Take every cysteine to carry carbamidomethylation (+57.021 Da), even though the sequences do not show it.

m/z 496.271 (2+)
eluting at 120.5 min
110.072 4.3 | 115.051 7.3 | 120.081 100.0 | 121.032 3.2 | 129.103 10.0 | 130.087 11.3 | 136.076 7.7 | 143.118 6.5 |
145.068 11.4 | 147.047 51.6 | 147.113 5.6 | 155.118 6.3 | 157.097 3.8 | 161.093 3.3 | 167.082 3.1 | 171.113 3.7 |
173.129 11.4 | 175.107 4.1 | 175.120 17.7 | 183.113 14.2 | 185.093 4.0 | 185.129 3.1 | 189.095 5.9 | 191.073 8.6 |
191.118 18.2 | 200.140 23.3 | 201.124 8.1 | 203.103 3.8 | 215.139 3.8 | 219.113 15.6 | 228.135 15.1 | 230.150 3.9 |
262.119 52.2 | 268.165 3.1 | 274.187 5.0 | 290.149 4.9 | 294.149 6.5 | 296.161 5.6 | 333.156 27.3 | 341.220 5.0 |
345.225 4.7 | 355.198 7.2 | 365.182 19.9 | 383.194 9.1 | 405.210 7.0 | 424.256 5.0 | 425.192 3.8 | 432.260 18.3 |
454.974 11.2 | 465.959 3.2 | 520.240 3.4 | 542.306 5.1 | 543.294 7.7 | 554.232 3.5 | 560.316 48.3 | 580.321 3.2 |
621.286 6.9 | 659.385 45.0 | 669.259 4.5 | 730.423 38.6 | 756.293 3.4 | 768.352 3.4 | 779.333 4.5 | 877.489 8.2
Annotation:
  115.051 b1
  120.081 immonium F
  143.118 internal AV-CO
  171.113 internal AV
  175.120 y1
  191.118 internal FA-CO
  200.140 internal VQ-CO
  219.113 internal FA
  228.135 internal VQ
  262.119 b2
  274.187 y2
  333.156 b3
  345.225 y3
  432.260 y4
  542.306 y5-H2O
  543.294 y5-NH3
  560.316 y5
  659.385 y6
  730.423 y7
  877.489 y8
Rank 1: (carb)-AFAVQSAVR
Probability correct: 99%
Other contenders: n/a
Elemental formula: C43H70N14O13 | Matched intensity: 60% | Bonds covered: 8 of 8 | Species: Homo sapiens

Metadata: Sampled organism(s): Homo sapiens. Sample details: strain: HEK293T; material: cells; method: Q Exactive, data-dependent MS/MS. The peptides come from proteins digested with trypsin. Fragmentation used: HCD.